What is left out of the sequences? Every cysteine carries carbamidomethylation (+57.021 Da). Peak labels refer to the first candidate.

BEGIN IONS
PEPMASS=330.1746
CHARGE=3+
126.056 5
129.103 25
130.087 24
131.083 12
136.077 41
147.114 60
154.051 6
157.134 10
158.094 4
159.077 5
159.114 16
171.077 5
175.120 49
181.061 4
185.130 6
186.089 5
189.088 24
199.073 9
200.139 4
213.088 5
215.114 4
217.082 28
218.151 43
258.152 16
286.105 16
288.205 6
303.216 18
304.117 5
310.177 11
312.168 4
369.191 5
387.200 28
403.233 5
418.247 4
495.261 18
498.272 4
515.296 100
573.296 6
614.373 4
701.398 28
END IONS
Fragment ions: 129.103 = y(1)-H2O, 130.087 = y(1)-NH3, 131.083 = a(2), 147.114 = y(1), 159.077 = b(2), 189.088 = int(SE-CO), 199.073 = int(SE-H2O), 213.088 = int(PD), 217.082 = int(SE), 258.152 = y(4)++, 286.105 = int(SES-H2O), 303.216 = y(2), 304.117 = int(SES), 369.191 = int(PDR), 418.247 = y(3), 498.272 = y(4)-NH3, 515.296 = y(4), 614.373 = y(5), 701.398 = y(6)
Candidate peptides:
#1 ASESVPDRK: 0.99
Formula: C40H69N13O16; Calculated monoisotopic mass: 987.4985 Da; Matched intensity: 58%; Bond coverage: 7 of 8; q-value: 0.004; Observed mass: 987.502 Da; Cleavage: one end was not made by the enzyme; Order taken from the database: A1-S2

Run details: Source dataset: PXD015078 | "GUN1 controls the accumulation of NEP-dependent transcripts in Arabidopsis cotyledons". Origin (species): Arabidopsis thaliana. The proteins were cleaved with trypsin. Tandem mass spectra were obtained on Q Exactive.